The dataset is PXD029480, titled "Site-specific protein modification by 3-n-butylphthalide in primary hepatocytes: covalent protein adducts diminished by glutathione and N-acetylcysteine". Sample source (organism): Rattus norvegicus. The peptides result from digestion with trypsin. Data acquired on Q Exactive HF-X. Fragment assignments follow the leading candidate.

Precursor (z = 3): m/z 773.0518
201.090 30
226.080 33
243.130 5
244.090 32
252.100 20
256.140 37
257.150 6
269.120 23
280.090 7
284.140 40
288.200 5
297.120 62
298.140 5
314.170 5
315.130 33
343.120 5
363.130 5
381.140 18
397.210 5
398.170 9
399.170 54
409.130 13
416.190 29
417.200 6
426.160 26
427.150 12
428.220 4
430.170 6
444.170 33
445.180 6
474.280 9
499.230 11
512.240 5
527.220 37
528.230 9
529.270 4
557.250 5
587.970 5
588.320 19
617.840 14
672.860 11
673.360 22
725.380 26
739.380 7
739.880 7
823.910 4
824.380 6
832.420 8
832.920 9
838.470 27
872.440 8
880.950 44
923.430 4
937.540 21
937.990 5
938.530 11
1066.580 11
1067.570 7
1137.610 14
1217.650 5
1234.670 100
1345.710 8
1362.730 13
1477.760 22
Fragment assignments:
y2 288.20
y3 474.28
y4 588.32
y5 725.38
y6 838.47
y7 937.54
y8 1066.58
y9 1137.61
y10 1234.67
y10++ 617.84
y11 1362.73
y12 1477.76
y12++ 739.38
y13++ 832.42
y14++ 880.95
b2 244.09
b3 315.13
b4 444.17
b5 557.25
y10-NH3 1217.65
y11-NH3 1345.71
y11-H2O++ 672.86
y11-NH3++ 673.36
y13-NH3++ 823.91
y14-NH3++ 872.44
b2-H2O 226.08
b3-H2O 297.12
b4-H2O 426.16
b4-NH3 427.15
int(PW) 284.14
int(PAE) 298.14
int(AEI) 314.17
int(PAEV) 397.21
int(WDQ) 430.17
y12++ isotope 739.88
y13++ isotope 832.92
Likeliest peptide: ENAEIPWDQPAEVLHNWIR
Estimated confidence: 0.99
Alternatives: none close
Elemental formula: C105H153N29O31 | Precursor error: +2.1 ppm | Bond coverage: 16 of 18 | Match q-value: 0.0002 | Observed mass: 2316.134 Da | Residues whose order the peaks leave open: E1-N2, I18-R19